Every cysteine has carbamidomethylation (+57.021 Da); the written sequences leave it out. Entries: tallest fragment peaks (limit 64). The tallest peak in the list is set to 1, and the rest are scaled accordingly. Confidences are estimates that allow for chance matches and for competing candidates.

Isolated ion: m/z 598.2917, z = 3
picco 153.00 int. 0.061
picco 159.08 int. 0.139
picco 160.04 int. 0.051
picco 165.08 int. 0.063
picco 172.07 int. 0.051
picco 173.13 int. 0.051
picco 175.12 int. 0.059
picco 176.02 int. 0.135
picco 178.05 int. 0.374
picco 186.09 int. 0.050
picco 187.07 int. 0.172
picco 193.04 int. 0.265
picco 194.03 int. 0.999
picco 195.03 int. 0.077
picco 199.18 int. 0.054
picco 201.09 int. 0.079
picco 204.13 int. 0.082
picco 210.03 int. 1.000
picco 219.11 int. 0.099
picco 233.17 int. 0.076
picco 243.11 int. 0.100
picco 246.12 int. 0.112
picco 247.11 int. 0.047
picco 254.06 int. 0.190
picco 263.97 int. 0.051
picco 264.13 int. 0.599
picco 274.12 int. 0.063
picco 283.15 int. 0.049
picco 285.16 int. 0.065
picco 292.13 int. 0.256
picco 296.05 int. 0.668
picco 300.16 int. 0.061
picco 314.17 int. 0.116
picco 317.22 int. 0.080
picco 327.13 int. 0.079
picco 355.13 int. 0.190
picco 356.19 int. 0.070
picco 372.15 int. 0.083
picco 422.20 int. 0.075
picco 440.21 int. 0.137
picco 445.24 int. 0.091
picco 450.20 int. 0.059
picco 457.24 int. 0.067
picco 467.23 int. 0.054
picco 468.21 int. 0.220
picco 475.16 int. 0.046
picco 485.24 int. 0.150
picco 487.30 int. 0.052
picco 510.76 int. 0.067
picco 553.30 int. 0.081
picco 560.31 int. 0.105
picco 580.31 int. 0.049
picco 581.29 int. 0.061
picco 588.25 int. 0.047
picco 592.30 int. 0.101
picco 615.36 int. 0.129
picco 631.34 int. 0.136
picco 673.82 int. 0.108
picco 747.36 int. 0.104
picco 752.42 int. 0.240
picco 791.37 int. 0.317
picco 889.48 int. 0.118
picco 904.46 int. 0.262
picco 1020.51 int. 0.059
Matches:
#1 GELFYYMHHQIQAR (high)
PTMs: none; Theoretical neutral mass: 1791.8515 Da; Share of listed intensity explained: 15%; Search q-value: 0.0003; Residues the ladder does not order: G1-E2, I11-A13
Ions assigned:
159.08 → a2
175.12 → y1
187.07 → b2
300.16 → b3
445.24 → y7++
487.30 → y4
510.76 → y8++
592.30 → y9++
615.36 → y5
673.82 → y10++
747.36 → y11++
752.42 → y6
889.48 → y7
1020.51 → y8

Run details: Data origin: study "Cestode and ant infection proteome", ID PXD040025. organism=Temnothorax nylanderi. Cleaved with trypsin. The peptide ions were fragmented by HCD; the mass spectrometer was Q Exactive HF.